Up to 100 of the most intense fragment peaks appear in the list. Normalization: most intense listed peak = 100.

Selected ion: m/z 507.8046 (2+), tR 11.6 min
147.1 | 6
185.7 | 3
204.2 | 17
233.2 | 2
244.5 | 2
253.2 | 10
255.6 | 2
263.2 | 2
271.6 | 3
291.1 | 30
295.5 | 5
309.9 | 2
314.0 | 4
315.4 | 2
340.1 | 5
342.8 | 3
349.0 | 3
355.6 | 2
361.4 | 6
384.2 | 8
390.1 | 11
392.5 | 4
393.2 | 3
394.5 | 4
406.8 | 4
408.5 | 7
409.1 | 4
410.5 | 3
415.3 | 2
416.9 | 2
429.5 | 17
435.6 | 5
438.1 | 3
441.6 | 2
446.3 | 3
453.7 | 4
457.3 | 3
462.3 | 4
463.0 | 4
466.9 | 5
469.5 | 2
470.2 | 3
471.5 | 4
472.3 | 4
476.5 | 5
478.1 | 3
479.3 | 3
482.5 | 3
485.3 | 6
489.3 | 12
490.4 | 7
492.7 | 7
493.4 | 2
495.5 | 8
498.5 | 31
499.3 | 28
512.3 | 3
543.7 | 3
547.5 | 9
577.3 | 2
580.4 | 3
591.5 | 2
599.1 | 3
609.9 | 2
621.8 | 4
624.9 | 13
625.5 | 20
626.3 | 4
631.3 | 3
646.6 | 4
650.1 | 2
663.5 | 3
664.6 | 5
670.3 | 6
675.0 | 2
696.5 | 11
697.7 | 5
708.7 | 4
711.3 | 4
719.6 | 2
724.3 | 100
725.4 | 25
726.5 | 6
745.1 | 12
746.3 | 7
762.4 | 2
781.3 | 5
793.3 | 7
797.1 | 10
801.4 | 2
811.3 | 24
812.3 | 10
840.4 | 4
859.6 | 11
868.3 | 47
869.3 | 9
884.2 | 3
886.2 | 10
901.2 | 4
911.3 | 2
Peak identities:
  204.2 y2 +GK
  291.1 y3 +S
  390.1 y4 +V
  631.3 y6 +QL
  745.1 y7 +N
  384.2 b3 +IRN
  724.3 b6 +QLV
  811.3 b7 +S
  868.3 b8 +G
  253.2 b2-NH3
  793.3 b7-H2O
  498.5 precursor-H2O++
  725.4 b6 M+1
  746.3 y7 M+1
  812.3 b7 M+1
  869.3 b8 M+1
Suggested sequence: IRNQLVSGK
Chance of being right: 0.90
Could also be: none in contention
Mods: none | Monoisotopic mass: 1013.5982 Da | Mass error: -3.5 ppm | Bond coverage: 6 of 8 | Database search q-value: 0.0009 | Protein: Aconitate hydratase (C8U37_101223, A0A2T5IRD3) | Protein's organism: Trichococcus patagoniensis | Residues the ladder does not order: I1-R2, Q4-L5

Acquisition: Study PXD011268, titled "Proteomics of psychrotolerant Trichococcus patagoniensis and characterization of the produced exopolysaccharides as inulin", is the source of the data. Sample source (organism): Trichococcus patagoniensis. Recorded for this sample: strain: DSM 18806T; material: cells; treatment: growth at 30 °C; extract: French press lysate, in-gel tryptic digest; fraction: gel slice d. Digestion of the proteins employed trypsin. Tandem mass spectra were obtained on LTQ Orbitrap by means of CID fragmentation. Fragment m/z values are accurate only to about 0.5.